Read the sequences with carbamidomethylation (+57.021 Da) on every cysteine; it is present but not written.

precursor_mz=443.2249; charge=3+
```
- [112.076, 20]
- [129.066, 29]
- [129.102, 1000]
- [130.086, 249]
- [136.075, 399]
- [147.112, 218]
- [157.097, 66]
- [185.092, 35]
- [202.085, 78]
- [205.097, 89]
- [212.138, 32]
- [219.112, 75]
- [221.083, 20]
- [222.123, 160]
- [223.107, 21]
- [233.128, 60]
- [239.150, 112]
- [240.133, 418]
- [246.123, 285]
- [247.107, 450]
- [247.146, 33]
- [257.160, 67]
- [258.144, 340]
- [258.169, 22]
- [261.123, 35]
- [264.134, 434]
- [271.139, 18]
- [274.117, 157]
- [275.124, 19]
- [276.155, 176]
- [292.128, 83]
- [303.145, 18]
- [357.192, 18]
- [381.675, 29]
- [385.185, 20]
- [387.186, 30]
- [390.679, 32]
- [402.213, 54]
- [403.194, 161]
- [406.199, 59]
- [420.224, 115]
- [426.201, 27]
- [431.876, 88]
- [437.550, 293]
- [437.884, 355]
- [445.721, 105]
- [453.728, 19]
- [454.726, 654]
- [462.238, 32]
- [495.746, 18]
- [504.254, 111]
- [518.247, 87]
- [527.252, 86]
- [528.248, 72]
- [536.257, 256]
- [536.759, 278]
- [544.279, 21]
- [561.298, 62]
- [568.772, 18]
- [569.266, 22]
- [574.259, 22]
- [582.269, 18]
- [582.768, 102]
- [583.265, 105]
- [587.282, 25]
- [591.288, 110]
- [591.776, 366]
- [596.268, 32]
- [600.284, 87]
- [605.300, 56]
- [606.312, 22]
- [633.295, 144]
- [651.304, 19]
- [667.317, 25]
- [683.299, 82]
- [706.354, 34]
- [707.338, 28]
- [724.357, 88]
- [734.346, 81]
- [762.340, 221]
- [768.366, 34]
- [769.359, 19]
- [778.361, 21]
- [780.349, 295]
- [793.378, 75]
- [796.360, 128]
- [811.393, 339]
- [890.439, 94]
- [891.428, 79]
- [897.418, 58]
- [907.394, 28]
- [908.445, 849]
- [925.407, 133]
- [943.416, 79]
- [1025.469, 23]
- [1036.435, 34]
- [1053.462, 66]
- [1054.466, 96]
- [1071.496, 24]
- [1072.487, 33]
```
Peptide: KQYPSYREEK (0.99)
Modifications: none
Precursor error: -3.0 ppm
Taxon: Homo sapiens
Precursor neutral mass: 1326.653 Da
Residues whose order the peaks leave open: none
Fragment ions: y1-H2O at 129.102; y1-NH3 at 130.086; imm(Y) at 136.075; y1 at 147.112; internal PS-CO at 157.097; internal PS at 185.092; internal YP-CO at 233.128; b2-H2O at 239.150; b2-NH3 at 240.133; b2 at 257.160; y2-H2O at 258.144; internal YP at 261.123; internal QY-CO at 264.134; y2 at 276.155; internal QY at 292.128; y3-H2O at 387.186; b3-H2O at 402.213; b3-NH3 at 403.194; y6 2+ at 406.199; b3 at 420.224; p-NH3 3+ at 437.550; p-NH3 3+ 13C at 437.884; y7-H2O 2+ at 445.721; b7-NH3 2+ at 453.728; y7 2+ at 454.726; b7 2+ at 462.238; internal PSYR at 504.254; b8-NH3 2+ at 518.247; y8-H2O 2+ at 527.252; y8 2+ at 536.257; y8 2+ 13C at 536.759; y4 at 561.298; b9-NH3 2+ at 582.768; b9-NH3 2+ 13C at 583.265; b5-NH3 at 587.282; b9 2+ at 591.288; y9-NH3 2+ at 591.776; y9 2+ at 600.284; internal PSYRE at 633.295; y5-H2O at 706.354; y5-NH3 at 707.338; y5 at 724.357; internal PSYREE at 762.340; y6-H2O at 793.378; y6 at 811.393; y7-H2O at 890.439; y7 at 908.445

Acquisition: Biological source: Homo sapiens. The protease used was trypsin. Fragmentation mode: HCD.